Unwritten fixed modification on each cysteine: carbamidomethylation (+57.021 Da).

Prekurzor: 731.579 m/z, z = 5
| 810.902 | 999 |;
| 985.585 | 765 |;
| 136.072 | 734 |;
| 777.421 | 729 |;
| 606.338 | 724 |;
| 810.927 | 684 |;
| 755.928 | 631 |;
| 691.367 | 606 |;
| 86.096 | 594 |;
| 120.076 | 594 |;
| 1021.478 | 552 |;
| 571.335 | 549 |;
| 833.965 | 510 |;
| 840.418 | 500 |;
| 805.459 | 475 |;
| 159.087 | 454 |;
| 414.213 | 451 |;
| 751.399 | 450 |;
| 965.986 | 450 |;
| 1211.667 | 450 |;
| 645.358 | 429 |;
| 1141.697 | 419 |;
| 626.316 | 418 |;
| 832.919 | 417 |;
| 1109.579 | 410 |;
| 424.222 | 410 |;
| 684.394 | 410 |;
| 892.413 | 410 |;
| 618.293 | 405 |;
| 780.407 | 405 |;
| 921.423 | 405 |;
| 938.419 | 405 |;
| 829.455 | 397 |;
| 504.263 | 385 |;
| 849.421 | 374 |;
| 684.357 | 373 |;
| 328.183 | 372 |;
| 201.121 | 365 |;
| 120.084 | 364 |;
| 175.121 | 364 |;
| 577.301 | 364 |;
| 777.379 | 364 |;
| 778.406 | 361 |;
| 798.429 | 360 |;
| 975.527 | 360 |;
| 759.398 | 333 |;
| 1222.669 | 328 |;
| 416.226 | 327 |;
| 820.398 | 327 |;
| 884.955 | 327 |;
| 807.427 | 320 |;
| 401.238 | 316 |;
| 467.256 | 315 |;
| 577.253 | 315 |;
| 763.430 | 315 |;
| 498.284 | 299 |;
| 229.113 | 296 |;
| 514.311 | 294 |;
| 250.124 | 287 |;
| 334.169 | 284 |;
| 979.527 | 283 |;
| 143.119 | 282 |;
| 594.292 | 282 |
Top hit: RAVVHTHLLNPEWLVNYFGSLSVEDSLECLR [90%]
Mods: only the fixed ones
Formula: C164H253N45O48S
Bonds covered: 8 of 30
Source protein: Clathrin heavy chain 1 (CLTC, Q00610)
Species: Homo sapiens
Observed mass: 3652.859 Da
Matched peaks: 86.096 imm(L/I); 175.121 y1; 514.311 b9 2+; 571.335 b10 2+; 777.379 y6; 777.421 b13 2+; 833.965 b14 2+; 892.413 y7; 1021.478 y8

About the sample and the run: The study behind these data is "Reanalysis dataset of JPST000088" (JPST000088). Sample species: Homo sapiens. The peptides come from proteins digested with trypsin. The instrument in this experiment was TripleTOF 5600.